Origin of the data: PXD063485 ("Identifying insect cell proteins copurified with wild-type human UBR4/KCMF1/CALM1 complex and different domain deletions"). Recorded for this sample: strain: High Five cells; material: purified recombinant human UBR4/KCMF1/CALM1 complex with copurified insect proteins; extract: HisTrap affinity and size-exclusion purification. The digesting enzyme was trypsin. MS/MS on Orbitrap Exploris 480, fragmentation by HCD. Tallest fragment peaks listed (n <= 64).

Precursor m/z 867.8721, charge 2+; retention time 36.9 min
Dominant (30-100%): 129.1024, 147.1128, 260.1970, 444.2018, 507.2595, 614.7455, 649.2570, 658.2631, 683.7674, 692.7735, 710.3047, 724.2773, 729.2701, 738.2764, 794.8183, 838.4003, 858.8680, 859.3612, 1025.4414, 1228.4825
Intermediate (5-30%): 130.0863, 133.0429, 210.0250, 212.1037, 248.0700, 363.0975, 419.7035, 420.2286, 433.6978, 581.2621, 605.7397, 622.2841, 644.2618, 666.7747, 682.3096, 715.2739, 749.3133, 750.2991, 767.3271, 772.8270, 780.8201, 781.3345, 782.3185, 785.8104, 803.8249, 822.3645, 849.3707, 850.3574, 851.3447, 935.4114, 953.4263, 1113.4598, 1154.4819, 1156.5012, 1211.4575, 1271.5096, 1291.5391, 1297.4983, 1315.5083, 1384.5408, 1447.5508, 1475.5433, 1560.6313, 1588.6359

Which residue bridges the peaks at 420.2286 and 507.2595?
The match is serine (S): gap 87.0309, residue mass 87.0320.

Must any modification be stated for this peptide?
Yes, the peptide has acetylation on the N-terminus, carbamidomethylation on C9 and carbamidomethylation on C12.

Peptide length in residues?
14 residues.

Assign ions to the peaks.
y_1 = 147.1128 | y_2 = 260.1970 | y_3 = 420.2286 | y_4 = 507.2595 | y_5 = 622.2841 | y_6 = 782.3185 | y_9 = 1025.4414 | y_10 = 1154.4819 | y_11 = 1291.5391 | b_3 = 444.2018 | b_4 = 581.2621 | b_5 = 710.3047 | b_6 = 767.3271 | b_7(2+) = 433.6978 | b_8 = 953.4263 | b_9 = 1113.4598 | b_10 = 1228.4825 | b_10(2+) = 614.7455 | b_11 = 1315.5083 | b_11(2+) = 658.2631 | b_12 = 1475.5433 | b_12(2+) = 738.2764 | b_13 = 1588.6359 | b_13(2+) = 794.8183 | y_1-H2O = 129.1024 | y_1-NH3 = 130.0863 | y_7-H2O = 851.3447 | y_13-NH3(2+) = 772.8270 | b_6-H2O = 749.3133 | b_6-NH3 = 750.2991 | b_7-NH3 = 849.3707 | b_8-H2O = 935.4114 | b_10-NH3 = 1211.4575 | b_10-H2O(2+) = 605.7397 | b_11-H2O = 1297.4983 | b_11-H2O(2+) = 649.2570 | b_12-H2O(2+) = 729.2701 | b_13-H2O(2+) = 785.8104 | a_5 = 682.3096 | a_12 = 1447.5508 | a_13 = 1560.6313 | p-H2O(2+) = 858.8680 | p-NH3(2+) = 859.3612 | int SC(cam) = 248.0700 | int SC(cam)D = 363.0975 | immonium C(cam) = 133.0429

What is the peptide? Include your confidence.
1. (ac)-MNRHEGVSC(cam)DSC(cam)LK: 99%

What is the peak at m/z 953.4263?
Peak at m/z 953.4263, assigned b_8: the first 8 residues (MNRHEGVS), charge 1+.

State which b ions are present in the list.
b3, b4, b5, b6, b7, b8, b9, b10, b11, b12 and b13.

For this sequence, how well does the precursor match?
Calc. m/z 867.8715, error +0.7 ppm.